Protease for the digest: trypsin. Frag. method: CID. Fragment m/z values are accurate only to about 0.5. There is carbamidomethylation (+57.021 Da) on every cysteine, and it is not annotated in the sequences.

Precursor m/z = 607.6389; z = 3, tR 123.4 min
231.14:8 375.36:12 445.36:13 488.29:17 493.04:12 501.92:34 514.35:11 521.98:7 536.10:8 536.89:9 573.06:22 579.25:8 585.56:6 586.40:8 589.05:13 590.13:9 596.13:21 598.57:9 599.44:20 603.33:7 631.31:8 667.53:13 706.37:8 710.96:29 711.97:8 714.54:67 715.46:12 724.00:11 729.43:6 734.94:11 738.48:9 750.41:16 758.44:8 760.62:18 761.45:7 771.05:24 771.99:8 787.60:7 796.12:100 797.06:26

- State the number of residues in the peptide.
  16 residues in total.

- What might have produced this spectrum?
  {"TEAVDELKNAFDLAER": "confident"}

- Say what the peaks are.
  y3 = 375.36, y4 = 488.29, y5 = 603.33, y6 = 750.41, y10++ = 589.05, y12++ = 710.96, y13++ = 760.62, y14++ = 796.12, b2 = 231.14, b7 = 758.44, b12++ = 667.53, b13++ = 724.00, y5-NH3 = 586.40

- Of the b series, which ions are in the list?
  b2, b7, b12 and b13.

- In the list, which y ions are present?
  y3, y4, y5, y6, y10, y12, y13 and y14.

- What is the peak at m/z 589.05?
  m/z 589.05 is y10++: the last 10 residues (LKNAFDLAER), charge 2+.